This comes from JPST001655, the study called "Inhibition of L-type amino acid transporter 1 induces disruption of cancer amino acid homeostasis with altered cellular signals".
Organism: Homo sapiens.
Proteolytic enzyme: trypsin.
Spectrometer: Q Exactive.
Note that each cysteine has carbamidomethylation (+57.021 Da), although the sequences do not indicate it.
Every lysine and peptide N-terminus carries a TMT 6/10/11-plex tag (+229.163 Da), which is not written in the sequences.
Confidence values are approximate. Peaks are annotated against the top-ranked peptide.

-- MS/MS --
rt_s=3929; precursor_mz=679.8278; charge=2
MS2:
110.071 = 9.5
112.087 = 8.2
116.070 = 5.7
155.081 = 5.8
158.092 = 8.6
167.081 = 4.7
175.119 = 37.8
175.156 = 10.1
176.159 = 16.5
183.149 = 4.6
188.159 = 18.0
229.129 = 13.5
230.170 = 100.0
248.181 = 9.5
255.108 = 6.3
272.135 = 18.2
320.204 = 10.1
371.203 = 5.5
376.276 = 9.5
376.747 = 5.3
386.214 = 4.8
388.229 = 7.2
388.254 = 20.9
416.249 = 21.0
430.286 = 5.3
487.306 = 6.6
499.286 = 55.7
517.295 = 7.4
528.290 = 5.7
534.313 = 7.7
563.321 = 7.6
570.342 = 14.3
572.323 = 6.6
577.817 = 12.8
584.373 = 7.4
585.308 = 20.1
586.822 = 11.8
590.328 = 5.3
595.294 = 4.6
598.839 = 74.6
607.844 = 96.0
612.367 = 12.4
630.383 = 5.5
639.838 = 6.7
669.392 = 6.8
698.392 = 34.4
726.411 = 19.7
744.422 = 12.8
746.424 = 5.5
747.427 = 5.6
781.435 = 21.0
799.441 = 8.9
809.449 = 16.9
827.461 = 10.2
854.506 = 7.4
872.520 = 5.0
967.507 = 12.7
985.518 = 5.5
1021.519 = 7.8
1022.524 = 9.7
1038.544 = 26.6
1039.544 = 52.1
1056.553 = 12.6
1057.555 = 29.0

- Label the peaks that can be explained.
  y1 (175.12), y3 (388.23), b1 (416.25), y1-NH3 (158.09), y2-NH3 (272.14), y3-NH3 (371.20), y5-CH4SO (528.29), y6-CH4SO (585.31), y7-CH4SO (698.39), b2-H3PO4 (499.29), b3-H3PO4 (612.37), b4-H3PO4 (669.39), b5-H3PO4 (726.41), a1 (388.25), imm R-NH3 (112.09), intact tag (230.17)

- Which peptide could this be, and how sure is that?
  WT(ph)LGGM(ox)VNR
ID confidence: 0.99